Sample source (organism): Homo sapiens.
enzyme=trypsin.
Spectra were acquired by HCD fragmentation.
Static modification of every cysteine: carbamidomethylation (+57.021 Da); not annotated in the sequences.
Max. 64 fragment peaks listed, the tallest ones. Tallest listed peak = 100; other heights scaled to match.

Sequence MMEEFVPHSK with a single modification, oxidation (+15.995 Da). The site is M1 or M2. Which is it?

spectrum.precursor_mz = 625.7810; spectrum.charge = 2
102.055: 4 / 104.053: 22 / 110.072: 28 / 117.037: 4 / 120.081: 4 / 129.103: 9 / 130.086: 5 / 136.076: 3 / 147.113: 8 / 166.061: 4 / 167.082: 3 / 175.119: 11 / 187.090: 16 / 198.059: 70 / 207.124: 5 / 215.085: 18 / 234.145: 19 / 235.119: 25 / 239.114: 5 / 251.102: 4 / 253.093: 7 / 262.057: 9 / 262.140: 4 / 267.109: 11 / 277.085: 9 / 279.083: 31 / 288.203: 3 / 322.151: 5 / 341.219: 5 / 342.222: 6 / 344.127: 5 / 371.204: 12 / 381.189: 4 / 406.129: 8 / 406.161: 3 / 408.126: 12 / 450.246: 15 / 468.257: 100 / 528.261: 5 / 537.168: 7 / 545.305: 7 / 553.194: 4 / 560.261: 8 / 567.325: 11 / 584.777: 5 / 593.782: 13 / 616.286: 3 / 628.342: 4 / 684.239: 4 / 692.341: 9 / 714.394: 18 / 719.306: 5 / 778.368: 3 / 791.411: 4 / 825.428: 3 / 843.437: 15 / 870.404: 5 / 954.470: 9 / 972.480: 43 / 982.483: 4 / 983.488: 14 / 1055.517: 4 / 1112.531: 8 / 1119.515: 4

Checked against y9(2+) at 560.261 and y9 at 1119.515: M2 fits, no fit for M1. It sits on M2: MM[Oxidation]EEFVPHSK.

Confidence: firm, 99%
Fragment annotation: 468.257 = y4, 972.480 = y8, 279.083 = b2, 110.072 = immonium H, 235.119 = int. PH, 104.053 = immonium M, 234.145 = y2, 714.394 = y6, 215.085 = b2-64, 450.246 = y4-18, 843.437 = y7, 593.782 = parent-64(2+), 408.126 = b3, 371.204 = y3, 567.325 = y5, 954.470 = y8-18, 277.085 = int. M[Oxidation]E, 129.103 = y1-18, 147.113 = y1, 406.129 = int. M[Oxidation]EE, 560.261 = y9(2+), 537.168 = b4, 344.127 = b3-64, 322.151 = int. PHS, 528.261 = y9-64(2+), 130.086 = y1-17, 719.306 = b6-64, 207.124 = int. PH-28, 120.081 = immonium F, 1119.515 = y9, 684.239 = b5, 1055.517 = y9-64, 102.055 = immonium E, 553.194 = int. M[Oxidation]EEF, 406.161 = int. EEF, 825.428 = y7-18